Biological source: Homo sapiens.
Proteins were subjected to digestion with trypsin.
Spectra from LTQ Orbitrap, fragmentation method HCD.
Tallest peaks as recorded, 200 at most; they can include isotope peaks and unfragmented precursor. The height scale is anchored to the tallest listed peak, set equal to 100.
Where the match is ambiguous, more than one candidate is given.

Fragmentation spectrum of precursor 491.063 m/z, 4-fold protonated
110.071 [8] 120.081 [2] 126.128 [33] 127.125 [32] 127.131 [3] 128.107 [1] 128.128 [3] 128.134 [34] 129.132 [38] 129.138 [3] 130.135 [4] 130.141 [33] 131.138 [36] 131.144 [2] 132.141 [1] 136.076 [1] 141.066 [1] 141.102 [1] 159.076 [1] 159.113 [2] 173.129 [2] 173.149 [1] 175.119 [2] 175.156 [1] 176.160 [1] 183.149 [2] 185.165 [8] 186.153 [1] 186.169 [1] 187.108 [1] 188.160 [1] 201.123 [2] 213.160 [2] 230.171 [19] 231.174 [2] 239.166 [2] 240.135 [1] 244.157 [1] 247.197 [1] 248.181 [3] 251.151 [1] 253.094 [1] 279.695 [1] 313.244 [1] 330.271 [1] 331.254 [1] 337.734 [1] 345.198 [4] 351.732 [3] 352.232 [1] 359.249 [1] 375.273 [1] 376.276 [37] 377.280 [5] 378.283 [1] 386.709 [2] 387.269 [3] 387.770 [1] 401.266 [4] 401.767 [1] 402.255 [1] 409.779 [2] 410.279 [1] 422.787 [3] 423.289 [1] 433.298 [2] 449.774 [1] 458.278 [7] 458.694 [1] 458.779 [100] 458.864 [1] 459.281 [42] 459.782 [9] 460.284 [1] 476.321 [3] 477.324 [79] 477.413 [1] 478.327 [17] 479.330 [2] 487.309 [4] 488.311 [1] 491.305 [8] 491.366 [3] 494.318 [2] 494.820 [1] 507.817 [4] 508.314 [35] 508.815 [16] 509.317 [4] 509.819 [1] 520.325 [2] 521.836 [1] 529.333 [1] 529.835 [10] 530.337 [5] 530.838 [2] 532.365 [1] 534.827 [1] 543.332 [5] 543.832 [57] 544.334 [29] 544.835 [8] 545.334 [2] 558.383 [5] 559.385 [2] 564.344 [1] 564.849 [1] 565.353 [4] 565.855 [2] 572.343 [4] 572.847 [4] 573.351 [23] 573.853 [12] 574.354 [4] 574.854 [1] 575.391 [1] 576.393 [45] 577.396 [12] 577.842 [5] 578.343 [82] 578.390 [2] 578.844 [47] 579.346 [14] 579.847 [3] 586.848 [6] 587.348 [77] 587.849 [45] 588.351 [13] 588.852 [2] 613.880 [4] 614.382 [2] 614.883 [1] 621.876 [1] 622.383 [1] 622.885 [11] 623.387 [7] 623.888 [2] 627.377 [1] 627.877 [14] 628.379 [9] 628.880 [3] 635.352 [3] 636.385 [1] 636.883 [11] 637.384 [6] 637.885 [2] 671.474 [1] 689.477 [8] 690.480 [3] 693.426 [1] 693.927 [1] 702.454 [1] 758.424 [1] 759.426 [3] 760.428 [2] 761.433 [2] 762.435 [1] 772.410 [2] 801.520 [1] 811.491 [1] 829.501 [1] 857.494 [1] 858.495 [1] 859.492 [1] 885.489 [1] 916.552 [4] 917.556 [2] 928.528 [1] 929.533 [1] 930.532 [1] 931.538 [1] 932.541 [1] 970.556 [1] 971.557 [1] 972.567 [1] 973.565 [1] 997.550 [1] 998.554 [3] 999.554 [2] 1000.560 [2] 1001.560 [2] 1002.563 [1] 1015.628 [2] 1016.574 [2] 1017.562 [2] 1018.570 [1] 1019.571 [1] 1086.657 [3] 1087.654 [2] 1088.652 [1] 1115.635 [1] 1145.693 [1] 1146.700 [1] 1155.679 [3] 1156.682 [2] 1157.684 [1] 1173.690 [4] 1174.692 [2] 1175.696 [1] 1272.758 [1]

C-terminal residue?
Lysine, symbol K.

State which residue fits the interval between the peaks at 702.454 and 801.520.
That is a gap of 99.066, so it matches valine (V) (residue mass 99.068).

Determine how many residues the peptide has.
Residues: 12.

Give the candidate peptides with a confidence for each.
(tmt)-DK(tmt)VDVASVIVTK(tmt)
Posterior probability: 99%

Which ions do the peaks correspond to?
126.13  reporter ion
127.13  reporter ion
127.13  reporter ion
128.13  reporter ion
128.13  reporter ion
129.13  reporter ion
129.14  reporter ion
130.14  reporter ion
130.14  reporter ion
131.14  reporter ion
131.14  reporter ion
132.14  reporter ion iso1
141.07  internal AS-H2O
159.08  internal AS
159.11  internal SV-CO
173.13  internal VT-CO
185.17  internal VI-CO
186.17  internal VI-CO iso1
187.11  internal SV
201.12  internal VT
213.16  internal VI
230.17  cleaved tag
231.17  cleaved tag iso1
239.17  y(2)(2+)
279.70  y(3)-H2O(2+)
345.20  b(1)
351.73  b(2)(2+)
352.23  b(2)(2+) iso1
359.25  y(1)-NH3
376.28  y(1)
377.28  y(1) iso1
378.28  y(1) iso2
401.27  b(3)(2+)
401.77  b(3)(2+) iso1
449.77  b(4)-H2O(2+)
458.78  b(4)(2+)
459.28  b(4)(2+) iso1
459.78  b(4)(2+) iso2
460.28  b(4)(2+) iso3
477.32  y(2)
478.33  y(2) iso1
479.33  y(2) iso2
508.31  b(5)(2+)
508.82  b(5)(2+) iso1
509.32  b(5)(2+) iso2
509.82  b(5)(2+) iso3
534.83  b(6)-H2O(2+)
543.83  b(6)(2+)
544.33  b(6)(2+) iso1
544.84  b(6)(2+) iso2
545.33  b(6)(2+) iso3
558.38  y(3)-H2O
559.39  y(3)-H2O iso1
572.34  y(9)-NH3(2+)
572.85  y(9)-NH3(2+) iso1
576.39  y(3)
577.40  y(3) iso1
578.34  b(7)-H2O(2+)
578.84  b(7)-H2O(2+) iso1
579.35  b(7)-H2O(2+) iso2
579.85  b(7)-H2O(2+) iso3
587.35  b(7)(2+)
587.85  b(7)(2+) iso1
588.35  b(7)(2+) iso2
588.85  b(7)(2+) iso3
621.88  y(10)-NH3(2+)
622.38  y(10)-NH3(2+) iso1
627.88  b(8)-H2O(2+)
628.38  b(8)-H2O(2+) iso1
628.88  b(8)-H2O(2+) iso2
636.88  b(8)(2+)
637.38  b(8)(2+) iso1
637.89  b(8)(2+) iso2
689.48  y(4)
690.48  y(4) iso1
693.43  b(9)(2+)
693.93  b(9)(2+) iso1
702.45  b(2)
801.52  b(3)
916.55  b(4)
917.56  b(4) iso1
1015.63  b(5)
1086.66  b(6)
1087.65  b(6) iso1
1088.65  b(6) iso2
1145.69  a(7)
1146.70  a(7) iso1
1155.68  b(7)-H2O
1156.68  b(7)-H2O iso1
1157.68  b(7)-H2O iso2
1173.69  b(7)
1174.69  b(7) iso1
1175.70  b(7) iso2
1272.76  b(8)

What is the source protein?
Signal recognition particle subunit SRP54 (SRP54, P61011), residues 238 to 249.

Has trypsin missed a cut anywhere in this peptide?
1, located after K2.